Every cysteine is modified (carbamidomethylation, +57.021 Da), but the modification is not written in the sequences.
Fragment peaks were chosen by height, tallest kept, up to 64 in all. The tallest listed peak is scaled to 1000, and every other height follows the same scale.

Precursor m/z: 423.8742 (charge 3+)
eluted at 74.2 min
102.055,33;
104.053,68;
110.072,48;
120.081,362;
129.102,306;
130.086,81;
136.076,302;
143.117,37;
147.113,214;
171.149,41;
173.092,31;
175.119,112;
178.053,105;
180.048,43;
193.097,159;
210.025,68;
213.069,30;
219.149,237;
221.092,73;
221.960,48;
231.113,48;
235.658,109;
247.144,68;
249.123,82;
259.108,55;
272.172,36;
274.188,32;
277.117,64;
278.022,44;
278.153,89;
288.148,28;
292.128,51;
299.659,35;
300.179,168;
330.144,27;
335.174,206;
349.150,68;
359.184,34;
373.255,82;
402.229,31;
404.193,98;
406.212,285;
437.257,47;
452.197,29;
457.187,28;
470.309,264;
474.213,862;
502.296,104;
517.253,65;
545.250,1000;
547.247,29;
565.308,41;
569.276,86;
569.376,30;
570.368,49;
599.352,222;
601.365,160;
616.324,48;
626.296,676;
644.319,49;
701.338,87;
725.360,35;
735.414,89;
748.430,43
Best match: RMADAVGYAGMK - 0.99
PTMs: none | Formula: C53H88N16O16S2 | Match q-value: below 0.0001 | From protein: Oleosin 20.3 kDa (OL2, Q42431) | Residues: 146-157 | Taxon: Arabidopsis thaliana
Matched peaks:
102.055,33 (unassigned);
104.053,68 (imm. M);
110.072,48 (unassigned);
120.081,362 (unassigned);
129.102,306 (y1-H2O);
130.086,81 (y1-NH3);
136.076,302 (imm. Y);
143.117,37 (unassigned);
147.113,214 (y1);
171.149,41 (unassigned);
173.092,31 (unassigned);
175.119,112 (unassigned);
178.053,105 (unassigned);
180.048,43 (unassigned);
193.097,159 (internal GY-CO);
210.025,68 (unassigned);
213.069,30 (unassigned);
219.149,237 (unassigned);
221.092,73 (internal GY);
221.960,48 (unassigned);
231.113,48 (unassigned);
235.658,109 (unassigned);
247.144,68 (unassigned);
249.123,82 (unassigned);
259.108,55 (unassigned);
272.172,36 (unassigned);
274.188,32 (unassigned);
277.117,64 (unassigned);
278.022,44 (unassigned);
278.153,89 (y2);
288.148,28 (b2);
292.128,51 (internal GYA);
299.659,35 (unassigned);
300.179,168 (unassigned);
330.144,27 (unassigned);
335.174,206 (y3);
349.150,68 (internal GYAG);
359.184,34 (b3);
373.255,82 (unassigned);
402.229,31 (unassigned);
404.193,98 (unassigned);
406.212,285 (y4);
437.257,47 (unassigned);
452.197,29 (unassigned);
457.187,28 (b4-NH3);
470.309,264 (unassigned);
474.213,862 (b4);
502.296,104 (unassigned);
517.253,65 (a5);
545.250,1000 (b5);
547.247,29 (unassigned);
565.308,41 (unassigned);
569.276,86 (y5);
569.376,30 (unassigned);
570.368,49 (unassigned);
599.352,222 (unassigned);
601.365,160 (unassigned);
616.324,48 (a6);
626.296,676 (y6);
644.319,49 (b6);
701.338,87 (b7);
725.360,35 (y7);
735.414,89 (unassigned);
748.430,43 (unassigned)

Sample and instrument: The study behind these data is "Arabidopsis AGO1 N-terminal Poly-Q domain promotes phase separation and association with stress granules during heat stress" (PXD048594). The sample is from Arabidopsis thaliana. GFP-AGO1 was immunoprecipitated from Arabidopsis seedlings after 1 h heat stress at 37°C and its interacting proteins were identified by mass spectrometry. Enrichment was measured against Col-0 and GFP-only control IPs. Digestion was done with trypsin. Data acquired on Q Exactive Plus.